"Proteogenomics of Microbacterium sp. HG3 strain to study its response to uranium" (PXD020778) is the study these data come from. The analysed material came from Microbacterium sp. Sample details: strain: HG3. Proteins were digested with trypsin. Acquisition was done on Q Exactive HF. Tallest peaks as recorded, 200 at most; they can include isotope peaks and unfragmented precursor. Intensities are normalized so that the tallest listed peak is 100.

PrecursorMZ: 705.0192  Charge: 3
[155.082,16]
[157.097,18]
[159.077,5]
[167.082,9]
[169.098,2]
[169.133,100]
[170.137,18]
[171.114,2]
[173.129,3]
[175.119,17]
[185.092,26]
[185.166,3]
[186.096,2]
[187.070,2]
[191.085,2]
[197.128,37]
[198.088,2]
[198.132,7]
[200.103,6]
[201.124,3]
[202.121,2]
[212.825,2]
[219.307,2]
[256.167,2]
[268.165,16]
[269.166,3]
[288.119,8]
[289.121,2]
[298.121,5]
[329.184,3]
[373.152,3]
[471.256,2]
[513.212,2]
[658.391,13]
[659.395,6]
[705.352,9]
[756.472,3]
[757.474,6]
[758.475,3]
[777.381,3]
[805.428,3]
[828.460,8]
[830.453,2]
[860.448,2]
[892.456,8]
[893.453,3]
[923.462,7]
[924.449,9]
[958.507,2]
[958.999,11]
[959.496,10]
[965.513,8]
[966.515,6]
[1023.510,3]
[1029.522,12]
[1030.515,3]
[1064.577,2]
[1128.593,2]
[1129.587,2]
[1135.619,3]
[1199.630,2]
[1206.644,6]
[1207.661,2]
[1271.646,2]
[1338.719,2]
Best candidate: GAAPSMGSAIAAVHSM[Oxidation]PTSVVR
Confidence: high
Mass error: -4.6 ppm; Share of listed intensity explained: 17%; Cleavages seen: 8 of 21; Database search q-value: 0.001; Residues the ladder does not order: G1-A3, P4-A11, P17-V21
Peaks accounted for: [(175.119, "y1+"), (658.391, "y6+"), (805.428, "y7+"), (892.456, "y8+"), (1029.522, "y9+"), (1128.593, "y10+"), (1199.630, "y11+"), (200.103, "b3+"), (828.460, "y8-CH4SO+"), (659.395, "y6+ M+1"), (893.453, "y8+ M+1"), (1129.587, "y10+ M+1")]